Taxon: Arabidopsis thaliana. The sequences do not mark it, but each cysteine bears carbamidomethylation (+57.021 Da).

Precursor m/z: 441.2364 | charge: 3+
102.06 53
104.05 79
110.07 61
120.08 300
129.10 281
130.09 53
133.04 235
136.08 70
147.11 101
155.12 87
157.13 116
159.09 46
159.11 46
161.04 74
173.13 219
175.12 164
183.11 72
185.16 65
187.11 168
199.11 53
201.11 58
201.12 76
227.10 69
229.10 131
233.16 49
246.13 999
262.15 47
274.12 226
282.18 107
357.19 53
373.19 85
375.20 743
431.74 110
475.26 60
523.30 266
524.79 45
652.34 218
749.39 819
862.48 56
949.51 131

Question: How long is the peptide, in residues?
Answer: Residue count: 11.

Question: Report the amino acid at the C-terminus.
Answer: Arginine [R].

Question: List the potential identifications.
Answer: CLVSLPEGYKR
Reliability: almost certain, 99%

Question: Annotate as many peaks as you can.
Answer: a(2) 246.13, y(6) 749.39, y(6)++ 375.20, y(4) 523.30, a(1) 133.04, b(2) 274.12, SL-CO internal 173.13, y(5) 652.34, VS internal 187.11, y(1) 175.12, y(8) 949.51, y(7)++ 431.74, b(3) 373.19, SL internal 201.12, SL-H2O internal 183.11, immonium Y 136.08, PE internal 227.10, y(8)++ 475.26, y(7) 862.48, immonium E 102.06, PE-CO internal 199.11, y(4)++ 262.15, VS-CO internal 159.11, y(9)++ 524.79

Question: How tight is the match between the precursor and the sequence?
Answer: With a calculated m/z of 441.2359, the error comes to +1.0 ppm.

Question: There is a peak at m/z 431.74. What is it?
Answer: The m/z 431.74 peak is y(7)++, meaning the last 7 residues (LPEGYKR), charge 2+.